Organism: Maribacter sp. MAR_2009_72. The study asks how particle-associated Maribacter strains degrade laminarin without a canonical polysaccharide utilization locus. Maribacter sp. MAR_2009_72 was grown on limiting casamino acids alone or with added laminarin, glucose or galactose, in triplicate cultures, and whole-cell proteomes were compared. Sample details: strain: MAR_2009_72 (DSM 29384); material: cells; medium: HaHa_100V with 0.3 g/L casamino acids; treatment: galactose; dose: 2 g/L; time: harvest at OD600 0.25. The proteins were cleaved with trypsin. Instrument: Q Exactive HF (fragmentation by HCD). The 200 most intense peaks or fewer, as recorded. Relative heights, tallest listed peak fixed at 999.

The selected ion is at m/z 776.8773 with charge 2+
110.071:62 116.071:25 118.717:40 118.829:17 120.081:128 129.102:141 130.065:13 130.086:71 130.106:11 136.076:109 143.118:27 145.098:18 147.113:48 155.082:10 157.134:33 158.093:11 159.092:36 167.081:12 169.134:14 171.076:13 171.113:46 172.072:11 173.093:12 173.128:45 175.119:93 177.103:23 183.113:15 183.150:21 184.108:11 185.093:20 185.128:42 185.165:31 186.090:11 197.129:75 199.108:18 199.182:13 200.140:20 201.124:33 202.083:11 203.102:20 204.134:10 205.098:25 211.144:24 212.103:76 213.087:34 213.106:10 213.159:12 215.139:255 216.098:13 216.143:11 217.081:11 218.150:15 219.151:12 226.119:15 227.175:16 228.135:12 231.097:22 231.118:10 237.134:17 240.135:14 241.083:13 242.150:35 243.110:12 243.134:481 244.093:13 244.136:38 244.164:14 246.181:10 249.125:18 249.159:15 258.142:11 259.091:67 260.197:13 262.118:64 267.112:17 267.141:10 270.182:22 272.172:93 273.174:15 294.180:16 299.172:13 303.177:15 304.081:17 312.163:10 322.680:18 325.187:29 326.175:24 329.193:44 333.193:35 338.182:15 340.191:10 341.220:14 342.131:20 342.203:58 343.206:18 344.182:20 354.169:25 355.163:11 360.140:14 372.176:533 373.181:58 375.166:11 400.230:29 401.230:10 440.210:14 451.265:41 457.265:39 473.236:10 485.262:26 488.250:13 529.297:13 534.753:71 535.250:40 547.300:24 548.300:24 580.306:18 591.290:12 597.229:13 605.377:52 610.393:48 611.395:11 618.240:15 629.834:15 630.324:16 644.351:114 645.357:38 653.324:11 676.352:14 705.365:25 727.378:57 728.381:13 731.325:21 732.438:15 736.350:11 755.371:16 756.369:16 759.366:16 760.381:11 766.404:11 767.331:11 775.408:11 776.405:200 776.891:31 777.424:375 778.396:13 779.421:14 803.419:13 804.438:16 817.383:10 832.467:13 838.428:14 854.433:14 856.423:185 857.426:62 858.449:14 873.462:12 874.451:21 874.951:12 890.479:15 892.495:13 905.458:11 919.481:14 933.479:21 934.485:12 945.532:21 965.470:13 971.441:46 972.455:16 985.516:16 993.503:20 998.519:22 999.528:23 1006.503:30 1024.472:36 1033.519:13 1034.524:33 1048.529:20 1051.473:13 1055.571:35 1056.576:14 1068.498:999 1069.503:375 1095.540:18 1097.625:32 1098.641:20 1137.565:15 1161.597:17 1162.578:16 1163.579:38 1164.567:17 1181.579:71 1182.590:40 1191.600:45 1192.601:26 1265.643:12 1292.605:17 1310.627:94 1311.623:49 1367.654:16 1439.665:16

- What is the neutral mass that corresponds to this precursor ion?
  From (m/z − 1.00728) × 2 we get 1551.740 Da.

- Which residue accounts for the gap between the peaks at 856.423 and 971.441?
  The gap equals 115.018 and corresponds to aspartate (D), which has a residue mass of 115.027.

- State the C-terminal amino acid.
  That is arginine (R).

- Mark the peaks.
  imm F 120.08; imm Y 136.08; y1-NH3 158.09; y1 175.12; int IP-CO 183.15; int PD-CO 185.09; int IP 211.14; int PD 213.09; a2 215.14; a2 M+1 216.14; int EE-CO 231.10; int EE-H2O 241.08; b2 243.13; b2 M+1 244.14; int EE 259.09; y2 338.18; int PDE 342.13; a3 344.18; b3-H2O 354.17; b3 372.18; b3 M+1 373.18; y3 451.27; a4 457.27; b4 485.26; y8²⁺ 534.75; y8²⁺ M+1 535.25; y4 580.31; y9²⁺ 591.29; int PDEFE 618.24; y5 727.38; y5 M+1 728.38; int PDEFEL 731.33; y6 856.42; y6 M+1 857.43; y7 971.44; y8-NH3 1051.47; y8 1068.50; y8 M+1 1069.50; y9-H2O 1163.58; y9-NH3 1164.57; y9 1181.58; y9 M+1 1182.59; y10-H2O 1292.61; y10 1310.63; y10 M+1 1311.62; y11 1439.67

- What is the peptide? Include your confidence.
  1. IEEIPDEFELYR [almost certain]

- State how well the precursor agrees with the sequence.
  We calculate m/z 776.8801, so the error is -3.6 ppm.

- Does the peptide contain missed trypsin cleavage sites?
  No site was missed.